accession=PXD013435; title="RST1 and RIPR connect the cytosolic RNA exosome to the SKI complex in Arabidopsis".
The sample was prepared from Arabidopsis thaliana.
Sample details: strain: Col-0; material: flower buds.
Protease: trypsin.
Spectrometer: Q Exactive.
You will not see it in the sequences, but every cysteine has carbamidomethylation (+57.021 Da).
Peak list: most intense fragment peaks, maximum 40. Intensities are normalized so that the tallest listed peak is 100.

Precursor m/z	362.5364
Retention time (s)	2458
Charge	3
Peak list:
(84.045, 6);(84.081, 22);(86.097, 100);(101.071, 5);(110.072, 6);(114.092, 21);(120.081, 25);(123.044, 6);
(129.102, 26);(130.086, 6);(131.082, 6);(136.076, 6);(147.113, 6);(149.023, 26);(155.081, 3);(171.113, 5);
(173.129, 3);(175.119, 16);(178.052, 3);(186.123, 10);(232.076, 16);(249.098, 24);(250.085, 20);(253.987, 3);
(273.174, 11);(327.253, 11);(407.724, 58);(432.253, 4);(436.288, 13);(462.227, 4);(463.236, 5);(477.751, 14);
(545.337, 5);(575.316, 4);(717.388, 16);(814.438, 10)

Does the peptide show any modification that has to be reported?
No, nothing to report.

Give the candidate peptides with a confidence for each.
IGTPGDIKER, 0.99

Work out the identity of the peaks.
y(1): 175.119
y(3): 432.253
y(4): 545.337
y(4)²⁺: 273.174
y(6): 717.388
y(7): 814.438
y(7)²⁺: 407.724
b(2): 171.113
y(9)-H2O²⁺: 477.751
internal PG: 155.081
immonium E-H2O: 84.045
immonium K-NH3: 84.081
immonium L/I: 86.097

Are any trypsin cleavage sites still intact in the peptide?
Yes, 1; the enzyme did not cut after K8.

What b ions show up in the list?
b2.

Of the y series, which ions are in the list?
y1, y3, y4, y6 and y7.

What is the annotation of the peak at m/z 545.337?
m/z 545.337 is assigned as y(4), that is, the last 4 residues (IKER), charge 1+.